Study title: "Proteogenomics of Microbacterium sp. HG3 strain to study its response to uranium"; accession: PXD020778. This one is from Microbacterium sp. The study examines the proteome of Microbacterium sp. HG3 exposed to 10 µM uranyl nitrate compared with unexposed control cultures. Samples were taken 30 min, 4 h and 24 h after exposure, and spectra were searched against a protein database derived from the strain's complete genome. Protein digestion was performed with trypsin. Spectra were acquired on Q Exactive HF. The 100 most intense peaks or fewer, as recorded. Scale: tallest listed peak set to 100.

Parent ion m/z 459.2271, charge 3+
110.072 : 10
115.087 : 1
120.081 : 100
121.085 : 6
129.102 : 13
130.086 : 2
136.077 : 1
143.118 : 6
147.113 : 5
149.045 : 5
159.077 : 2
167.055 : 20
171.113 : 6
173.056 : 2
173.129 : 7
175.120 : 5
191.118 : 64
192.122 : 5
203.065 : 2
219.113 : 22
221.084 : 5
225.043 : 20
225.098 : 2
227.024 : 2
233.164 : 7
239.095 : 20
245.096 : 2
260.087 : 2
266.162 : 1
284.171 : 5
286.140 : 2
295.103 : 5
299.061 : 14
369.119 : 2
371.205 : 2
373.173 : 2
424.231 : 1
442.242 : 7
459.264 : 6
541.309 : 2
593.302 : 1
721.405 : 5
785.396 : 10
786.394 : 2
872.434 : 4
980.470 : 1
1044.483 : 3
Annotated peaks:
mz,ion
147.113,y1 +K
284.171,y2 +H
371.205,y3 +S
442.242,y4 +A
541.309,y5 +V
785.396,y7 +PM[+15.9949]
872.434,y8 +S
1044.483,y10 +GD
219.113,b2 +AF
129.102,y1-H2O
130.086,y1-NH3
266.162,y2-H2O
424.231,y4-H2O
721.405,y7-CH4SO
191.118,a2
143.118,LG-CO internal
159.077,AS internal
171.113,LG internal
173.056,GD internal
203.065,DS internal
225.098,SH internal
245.096,PM[+15.9949] internal
260.087,GDS internal
286.140,LGD internal
373.173,LGDS internal
110.072,Imm-H
120.081,Imm-F
121.085,Imm-F 13C
192.122,a2 13C
786.394,y7 13C
Candidate: AFLGDSPM[+15.9949]VASHK
Reliability: 99%
Mods: oxidation on M8 | Share of listed intensity explained: 71% | Bond coverage: 9 of 12 | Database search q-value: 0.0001 | Precursor neutral mass: 1374.659 Da | Residues the ladder does not order: A1-F2, G4-D5, P7-M8